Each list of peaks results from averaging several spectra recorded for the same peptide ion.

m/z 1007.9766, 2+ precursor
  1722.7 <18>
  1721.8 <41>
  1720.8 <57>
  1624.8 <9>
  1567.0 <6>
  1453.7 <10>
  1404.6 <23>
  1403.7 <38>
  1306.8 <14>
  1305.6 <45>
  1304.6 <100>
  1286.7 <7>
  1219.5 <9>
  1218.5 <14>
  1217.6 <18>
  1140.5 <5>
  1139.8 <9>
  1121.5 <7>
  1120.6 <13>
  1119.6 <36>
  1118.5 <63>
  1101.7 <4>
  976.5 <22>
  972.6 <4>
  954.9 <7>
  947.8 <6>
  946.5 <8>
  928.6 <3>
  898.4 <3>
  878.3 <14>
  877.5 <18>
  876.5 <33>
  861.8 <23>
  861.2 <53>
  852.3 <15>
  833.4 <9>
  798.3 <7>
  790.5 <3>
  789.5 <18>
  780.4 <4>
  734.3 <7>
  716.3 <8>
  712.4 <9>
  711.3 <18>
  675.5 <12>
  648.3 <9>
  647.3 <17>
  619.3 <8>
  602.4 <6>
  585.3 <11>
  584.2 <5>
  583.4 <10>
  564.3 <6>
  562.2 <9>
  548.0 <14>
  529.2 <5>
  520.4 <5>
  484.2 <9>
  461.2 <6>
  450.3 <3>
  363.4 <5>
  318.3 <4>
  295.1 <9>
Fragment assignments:
ion	m/z
y4	461.2
y5 +T	562.2
y6 +L	675.5
y7 +N	789.5
y8 +S	876.5
y10 +LE	1118.5
y11 +V	1217.6
y12 +S	1304.6
y13 +V	1403.7
y16 +PGY	1720.8
y16²⁺	861.2
b2 +M(+15.99)M(+15.99)	295.1
b6	711.3
b7 +S	798.3
b13	1453.7
y12-H2O	1286.7
b7-H2O	780.4
b6 isotope	712.4
y7 isotope	790.5
y8 isotope	877.5
y10 isotope	1119.6
y11 isotope	1218.5
y12 isotope	1305.6
y13 isotope	1404.6
y16 isotope	1721.8
Likeliest peptide: M(+15.99)M(+15.99)PGYVSVLESNLTAQDK, 99%
Theoretical neutral mass: 2013.9387 Da | Bonds covered: 10 of 17 | From protein: Aerobic respiration control sensor protein ArcB (arcB, P0AEC3) | Order not fixed by the main ion series: P3-Y5, L9-E10, A15-K18

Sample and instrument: The sample was prepared from Escherichia coli. Fragmented by CID. MS2 resolution: low (0.5 m/z tolerance).